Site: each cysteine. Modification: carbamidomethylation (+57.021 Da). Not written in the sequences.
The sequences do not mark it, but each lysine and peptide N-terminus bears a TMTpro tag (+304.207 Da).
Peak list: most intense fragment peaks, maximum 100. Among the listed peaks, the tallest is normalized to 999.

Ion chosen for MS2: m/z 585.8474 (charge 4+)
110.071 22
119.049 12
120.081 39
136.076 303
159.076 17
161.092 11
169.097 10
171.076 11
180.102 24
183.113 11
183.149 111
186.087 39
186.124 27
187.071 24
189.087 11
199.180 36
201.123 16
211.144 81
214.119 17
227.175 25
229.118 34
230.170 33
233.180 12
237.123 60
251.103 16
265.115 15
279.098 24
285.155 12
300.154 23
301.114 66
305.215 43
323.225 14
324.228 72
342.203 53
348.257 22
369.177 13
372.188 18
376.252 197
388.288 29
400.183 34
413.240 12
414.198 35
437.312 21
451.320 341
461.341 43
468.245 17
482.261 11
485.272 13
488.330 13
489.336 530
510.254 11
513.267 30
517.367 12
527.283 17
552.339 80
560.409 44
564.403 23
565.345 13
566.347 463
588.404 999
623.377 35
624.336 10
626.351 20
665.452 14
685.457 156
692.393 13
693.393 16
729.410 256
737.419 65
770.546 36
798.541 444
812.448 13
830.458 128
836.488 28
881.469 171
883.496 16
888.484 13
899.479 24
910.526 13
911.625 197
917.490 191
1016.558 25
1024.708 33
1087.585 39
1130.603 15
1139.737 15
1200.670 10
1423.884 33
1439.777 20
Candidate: AIVPILLDANVSTYDK - near certain
Modifications: only the fixed ones | Elemental formula: C95[13C]14H180N20[15N]4O31 | Monoisotopic mass: 2339.3597 Da | Matched intensity: 86% | Backbone bonds with an ion: 15 of 15 | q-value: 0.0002
Assigned peaks: y1 at 451.320, y2 at 566.347, y3 at 729.410, y4 at 830.458, y5 at 917.490, y6 at 1016.558, y7 at 1130.603, b1 at 376.252, b2 at 489.336, b3 at 588.404, b4 at 685.457, b5 at 798.541, b6 at 911.625, b7 at 1024.708, b8 at 1139.737, b11 at 1423.884, y4-18 at 812.448, y5-18 at 899.479, a1 at 348.257, a2 at 461.341, a3 at 560.409, a5 at 770.546, DA-28 internal at 159.076, ST-28 internal at 161.092, ST-18 internal at 171.076, PI-28 internal at 183.149, AN internal at 186.087, NV-28 internal at 186.124, DA internal at 187.071, ST internal at 189.087, IL-28 internal at 199.180, LD-28 internal at 201.123, PI internal at 211.144, NV internal at 214.119, IL internal at 227.175, LD internal at 229.118, YD-28 internal at 251.103, YD internal at 279.098, ANV internal at 285.155, LDA internal at 300.154, DAN internal at 301.114, PIL internal at 324.228, LLD internal at 342.203, ANVS internal at 372.188, DANV internal at 400.183, LLDA internal at 413.240, LDAN internal at 414.198, PILL internal at 437.312, PILLD internal at 552.339, PILLDA internal at 623.377, Y immonium at 136.076, tag ion at 305.215

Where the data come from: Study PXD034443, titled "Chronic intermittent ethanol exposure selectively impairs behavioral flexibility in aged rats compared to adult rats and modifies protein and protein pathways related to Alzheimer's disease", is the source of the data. The sample under study is from Rattus norvegicus. Sample details: material: hippocampus; time: young adult (8 weeks old at start); tmt mix: ethanol gavage and water gavage rats; fraction: 13. The enzyme used for digestion was trypsin. The instrument was Q Exactive HF.